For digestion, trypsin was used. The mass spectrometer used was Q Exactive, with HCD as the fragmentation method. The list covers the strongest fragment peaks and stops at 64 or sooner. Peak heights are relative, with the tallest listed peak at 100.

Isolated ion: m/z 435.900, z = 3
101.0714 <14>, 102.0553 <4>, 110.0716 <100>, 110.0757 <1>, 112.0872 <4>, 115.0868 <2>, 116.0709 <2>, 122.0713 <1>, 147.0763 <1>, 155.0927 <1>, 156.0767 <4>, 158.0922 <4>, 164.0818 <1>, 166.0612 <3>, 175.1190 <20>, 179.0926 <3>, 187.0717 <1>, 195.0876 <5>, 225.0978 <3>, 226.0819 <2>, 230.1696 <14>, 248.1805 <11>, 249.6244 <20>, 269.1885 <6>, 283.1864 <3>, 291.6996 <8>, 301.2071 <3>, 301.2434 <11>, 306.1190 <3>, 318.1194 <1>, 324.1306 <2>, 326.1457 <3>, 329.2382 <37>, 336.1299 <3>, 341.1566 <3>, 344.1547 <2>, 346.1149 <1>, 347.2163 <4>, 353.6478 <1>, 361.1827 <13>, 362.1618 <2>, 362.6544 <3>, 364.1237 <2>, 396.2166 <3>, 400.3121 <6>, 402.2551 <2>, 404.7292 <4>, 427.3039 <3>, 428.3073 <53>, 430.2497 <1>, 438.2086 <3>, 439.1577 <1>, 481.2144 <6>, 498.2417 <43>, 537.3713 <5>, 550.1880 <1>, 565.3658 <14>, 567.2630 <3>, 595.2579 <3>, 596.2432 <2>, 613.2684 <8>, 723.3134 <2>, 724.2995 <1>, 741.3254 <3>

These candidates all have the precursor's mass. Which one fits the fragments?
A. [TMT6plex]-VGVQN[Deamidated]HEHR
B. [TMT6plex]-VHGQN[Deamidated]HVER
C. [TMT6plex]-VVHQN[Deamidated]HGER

Chosen: C ([TMT6plex]-VVHQN[Deamidated]HGER). The b and y ions that match come to 2 for A, 2 for B and 12 for C.

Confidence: very high
Annotated peaks:
175.1190 → y1
361.1827 → y3
498.2417 → y4
249.6244 → y4²⁺
613.2684 → y5
741.3254 → y6
329.2382 → b1
428.3073 → b2
565.3658 → b3
283.1864 → b3²⁺
347.2163 → b4²⁺
404.7292 → b5²⁺
158.0922 → y1-NH3
344.1547 → y3-NH3
481.2144 → y4-NH3
595.2579 → y5-H2O
596.2432 → y5-NH3
723.3134 → y6-H2O
724.2995 → y6-NH3
362.1618 → y6-H2O²⁺
362.6544 → y6-NH3²⁺
396.2166 → b5-NH3²⁺
301.2434 → a1
400.3121 → a2
537.3713 → a3
187.0717 → int GE
195.0876 → int HG
306.1190 → int HGE-H2O
324.1306 → int HGE
439.1577 → int N[Deamidated]HGE
101.0714 → immonium Q
102.0553 → immonium E
110.0716 → immonium H
112.0872 → immonium R-NH3
230.1696 → cleaved tag